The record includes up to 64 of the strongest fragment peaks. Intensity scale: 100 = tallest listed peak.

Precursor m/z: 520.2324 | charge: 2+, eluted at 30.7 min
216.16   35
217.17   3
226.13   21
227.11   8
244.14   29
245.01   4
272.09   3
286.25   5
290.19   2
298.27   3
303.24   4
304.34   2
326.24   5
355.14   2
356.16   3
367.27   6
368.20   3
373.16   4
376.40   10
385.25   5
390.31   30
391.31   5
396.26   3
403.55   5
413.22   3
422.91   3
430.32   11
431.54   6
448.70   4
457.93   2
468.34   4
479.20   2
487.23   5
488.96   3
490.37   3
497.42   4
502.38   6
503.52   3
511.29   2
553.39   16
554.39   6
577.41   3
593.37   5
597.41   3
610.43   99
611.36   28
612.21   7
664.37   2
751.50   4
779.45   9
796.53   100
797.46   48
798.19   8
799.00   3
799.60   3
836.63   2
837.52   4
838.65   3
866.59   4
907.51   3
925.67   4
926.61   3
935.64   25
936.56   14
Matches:
  NEWGYSQR | very strong, 99%
Chemical formula: C45H62N14O15 | Precursor mass error: -1.6 ppm | Share of listed intensity explained: 69% | Bonds covered: 5 of 7 | Precursor neutral mass: 1038.450 Da | Termini: one end was not made by the enzyme
What each peak is: a2 (216.16); b2-H2O (226.13); b2 (244.14); y2-NH3 (286.25); y2 (303.24); y3 (390.31); y3 13C (391.31); b3-NH3 (413.22); b3 (430.32); b4 (487.23); y4 (553.39); y4 13C (554.39); y5-NH3 (593.37); y5 (610.43); y5 13C (611.36); y6-NH3 (779.45); y6 (796.53); y6 13C (797.46); y7-H2O (907.51)

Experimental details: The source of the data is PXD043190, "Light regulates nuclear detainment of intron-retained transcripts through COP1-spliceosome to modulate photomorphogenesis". organism=Arabidopsis thaliana. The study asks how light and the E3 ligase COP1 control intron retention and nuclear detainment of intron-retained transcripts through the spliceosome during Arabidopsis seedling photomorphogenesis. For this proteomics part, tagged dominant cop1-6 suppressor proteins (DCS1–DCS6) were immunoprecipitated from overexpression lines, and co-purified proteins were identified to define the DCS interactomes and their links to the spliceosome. Conditions of this sample: genotype: DCS4 overexpression (Flag tag); treatment: immunoprecipitation bait DCS4 (Flag tag). Proteolytic enzyme: trypsin. Instrument: Orbitrap Fusion (fragmentation by HCD). Fragment m/z values are accurate only to about 0.5.